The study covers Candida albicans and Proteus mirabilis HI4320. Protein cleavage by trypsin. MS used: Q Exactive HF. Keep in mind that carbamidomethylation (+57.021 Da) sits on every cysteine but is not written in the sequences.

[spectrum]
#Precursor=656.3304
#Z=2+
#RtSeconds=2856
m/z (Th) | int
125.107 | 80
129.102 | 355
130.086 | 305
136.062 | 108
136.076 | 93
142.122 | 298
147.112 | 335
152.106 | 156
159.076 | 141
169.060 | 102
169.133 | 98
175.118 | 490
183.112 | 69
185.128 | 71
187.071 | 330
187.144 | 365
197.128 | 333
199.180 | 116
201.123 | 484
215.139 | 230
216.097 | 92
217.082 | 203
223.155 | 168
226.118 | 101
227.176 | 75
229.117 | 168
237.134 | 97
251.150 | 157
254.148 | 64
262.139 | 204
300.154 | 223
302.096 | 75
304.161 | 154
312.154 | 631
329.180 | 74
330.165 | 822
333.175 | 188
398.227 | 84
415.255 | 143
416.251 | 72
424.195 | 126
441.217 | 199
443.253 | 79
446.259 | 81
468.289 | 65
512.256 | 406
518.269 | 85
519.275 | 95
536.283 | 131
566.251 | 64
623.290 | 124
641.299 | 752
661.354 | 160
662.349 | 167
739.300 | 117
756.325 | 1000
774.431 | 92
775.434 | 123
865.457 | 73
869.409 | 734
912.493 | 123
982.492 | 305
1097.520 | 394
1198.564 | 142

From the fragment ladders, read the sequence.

Precursor: m/z 656.3304; charge: 2+; neutral mass: 1310.646 Da.

Reading the y ions from the C-terminus, with water plus a proton (19.018) as the start:
y1 175.118: +156.100 = R
y2 304.161: +129.043 = E
y3 441.217: +137.056 = H
y4 512.256: +71.039 = A
y5 641.299: +129.043 = E
y6 756.325: +115.026 = D
y7 869.409: +113.084 = L/I
y8 982.492: +113.083 = L/I
y9 1097.520: +115.028 = D
y10 1198.564: +101.044 = T
End of the y ladder to MH+: 113.09 = L/I

b ions, from the N-terminus, starting at a proton (1.007):
b2 215.139: +214.132 = tentatively L/I + T, order unknown
b3 330.165: +115.026 = D
b4 443.253: +113.088 = L/I

Match = LTDLLDEAHER, mass (calc.) = 1310.647 Da. The masses do not tell L from I, so that choice is not read from the ladders.

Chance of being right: 99%
Assignments:
ion	m/z
y1	175.118
y2	304.161
y3	441.217
y4	512.256
y5	641.299
y6	756.325
y7	869.409
y8	982.492
y9	1097.520
y10	1198.564
b2	215.139
b3	330.165
b4	443.253
y3-NH3	424.195
y5-H2O	623.290
y6-NH3	739.300
b2-H2O	197.128
b3-H2O	312.154
a2	187.144
a4	415.255
int(LL-CO)	199.180
int(DL-CO)	201.123
int(TD)	217.082
int(LL)	227.176
int(DL)	229.117
Apparently also in the isolation window: EGLVHISQIADK (2+), giving y1 147.112, b2 187.071, y2 262.139, b3 300.154, y3 333.175, y4 446.259, b5 536.283, y6 661.354, y7 774.431